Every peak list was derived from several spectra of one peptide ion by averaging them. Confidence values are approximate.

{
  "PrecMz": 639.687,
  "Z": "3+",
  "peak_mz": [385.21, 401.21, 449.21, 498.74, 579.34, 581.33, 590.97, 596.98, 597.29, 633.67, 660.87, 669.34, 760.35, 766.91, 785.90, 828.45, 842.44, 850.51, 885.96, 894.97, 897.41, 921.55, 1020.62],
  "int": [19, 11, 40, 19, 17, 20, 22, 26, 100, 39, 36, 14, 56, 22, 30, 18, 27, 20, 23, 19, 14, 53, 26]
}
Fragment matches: {"b3": 385.21, "b7(2+)": 449.21, "b8(2+)": 498.74, "y10(2+)": 579.34, "y5": 581.33, "b5": 597.29, "prec-H2O(3+)": 633.67, "y11(2+)": 660.87, "b6": 760.35, "y13(2+)": 766.91, "b13(2+)": 785.90, "b14(2+)": 842.44, "y7": 850.51, "b15(2+)": 885.96, "b7": 897.41, "y8": 921.55, "y9": 1020.62}
Best hit: IRDPDYHVALRPHLSK
Probability: 0.99
Formula: C86H137N27O23; Explained intensity: 84%; From protein: Phosphoenolpyruvate carboxylase 2 (PEP4, P51059); Protein's organism: Zea mays

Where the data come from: Sample organism: Zea mays. Tandem mass spectra were obtained by CID.